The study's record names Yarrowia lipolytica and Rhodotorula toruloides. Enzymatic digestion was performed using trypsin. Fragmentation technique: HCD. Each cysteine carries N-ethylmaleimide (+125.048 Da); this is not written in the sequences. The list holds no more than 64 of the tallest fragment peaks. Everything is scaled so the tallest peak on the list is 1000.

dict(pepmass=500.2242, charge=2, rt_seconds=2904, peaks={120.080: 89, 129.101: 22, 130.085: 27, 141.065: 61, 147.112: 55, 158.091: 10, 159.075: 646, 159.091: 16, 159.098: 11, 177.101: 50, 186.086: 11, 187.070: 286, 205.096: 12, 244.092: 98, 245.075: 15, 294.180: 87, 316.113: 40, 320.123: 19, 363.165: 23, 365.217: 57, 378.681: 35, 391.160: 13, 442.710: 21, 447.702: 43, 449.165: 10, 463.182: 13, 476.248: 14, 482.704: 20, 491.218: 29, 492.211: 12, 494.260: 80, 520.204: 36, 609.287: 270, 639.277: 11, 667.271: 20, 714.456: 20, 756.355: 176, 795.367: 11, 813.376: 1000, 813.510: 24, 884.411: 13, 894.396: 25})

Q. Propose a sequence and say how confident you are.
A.
1. DAGFDEAFK 99%

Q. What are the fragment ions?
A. 147.112 [y(1)], 294.180 [y(2)], 365.217 [y(3)], 494.260 [y(4)], 609.287 [y(5)], 756.355 [y(6)], 378.681 [y(6)²⁺], 813.376 [y(7)], 884.411 [y(8)], 442.710 [y(8)²⁺], 187.070 [b(2)], 244.092 [b(3)], 391.160 [b(4)], 129.101 [y(1)-H2O], 130.085 [y(1)-NH3], 476.248 [y(4)-H2O], 795.367 [y(7)-H2O], 159.075 [a(2)], 363.165 [a(4)], 491.218 [p-H2O²⁺], 177.101 [internal GF-CO], 205.096 [internal GF], 245.075 [internal DE], 316.113 [internal DEA], 320.123 [internal GFD], 449.165 [internal GFDE], 463.182 [internal FDEA], 120.080 [immonium F]

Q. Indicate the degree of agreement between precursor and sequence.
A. Expected m/z 500.2245; deviation -0.7 ppm.

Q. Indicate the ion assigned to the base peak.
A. m/z 813.376 corresponds to y(7), i.e. the last 7 residues (GFDEAFK), charge 1+.

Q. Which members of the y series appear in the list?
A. y1, y2, y3, y4, y5, y6, y7 and y8.